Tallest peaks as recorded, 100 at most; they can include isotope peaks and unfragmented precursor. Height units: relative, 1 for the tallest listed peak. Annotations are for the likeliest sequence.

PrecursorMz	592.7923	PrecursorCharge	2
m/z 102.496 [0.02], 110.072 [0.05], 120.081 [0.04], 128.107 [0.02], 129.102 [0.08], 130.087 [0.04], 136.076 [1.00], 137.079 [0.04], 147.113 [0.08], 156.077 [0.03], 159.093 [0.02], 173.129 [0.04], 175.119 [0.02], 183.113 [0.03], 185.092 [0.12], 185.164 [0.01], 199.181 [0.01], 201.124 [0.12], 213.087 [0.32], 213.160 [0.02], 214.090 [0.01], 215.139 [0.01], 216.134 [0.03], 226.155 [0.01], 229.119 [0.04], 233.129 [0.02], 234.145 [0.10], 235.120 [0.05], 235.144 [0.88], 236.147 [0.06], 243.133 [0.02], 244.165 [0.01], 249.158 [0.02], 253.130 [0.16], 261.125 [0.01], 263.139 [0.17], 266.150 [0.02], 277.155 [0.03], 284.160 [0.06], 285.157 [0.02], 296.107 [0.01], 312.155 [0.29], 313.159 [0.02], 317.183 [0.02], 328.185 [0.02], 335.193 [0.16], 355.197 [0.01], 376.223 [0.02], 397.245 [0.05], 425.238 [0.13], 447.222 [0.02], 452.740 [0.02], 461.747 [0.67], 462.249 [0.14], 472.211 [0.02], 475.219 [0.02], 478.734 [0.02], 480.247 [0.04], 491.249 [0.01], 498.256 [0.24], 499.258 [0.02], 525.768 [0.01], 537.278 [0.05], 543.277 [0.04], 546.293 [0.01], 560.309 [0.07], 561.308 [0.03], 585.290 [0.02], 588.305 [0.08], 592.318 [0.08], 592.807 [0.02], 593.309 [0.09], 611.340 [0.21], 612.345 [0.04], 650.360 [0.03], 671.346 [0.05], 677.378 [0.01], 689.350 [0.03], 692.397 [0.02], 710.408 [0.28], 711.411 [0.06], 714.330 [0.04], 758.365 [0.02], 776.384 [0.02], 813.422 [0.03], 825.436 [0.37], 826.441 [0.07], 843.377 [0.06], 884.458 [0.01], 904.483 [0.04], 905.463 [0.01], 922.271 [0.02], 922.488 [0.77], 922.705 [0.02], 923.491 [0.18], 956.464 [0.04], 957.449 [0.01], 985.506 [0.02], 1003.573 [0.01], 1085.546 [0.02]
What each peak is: 175.12 y_1; 472.21 y_3; 585.29 y_4; 714.33 y_5; 843.38 y_6; 956.46 y_7; 478.73 y_7²⁺; 229.12 b_2; 201.12 a_2; 110.07 immonium H
Top candidate: DILEELHC(cam)R (probable)
Mods: carbamidomethylation on C8; Precursor mass error: +3.8 ppm; Intensity explained: 5%; Bond coverage: 6 of 8; Neutral mass: 1183.570 Da; Residues whose order the peaks leave open: D1-I2, H7-C8

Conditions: The proteins were cleaved with trypsin. Fragmentation used: HCD.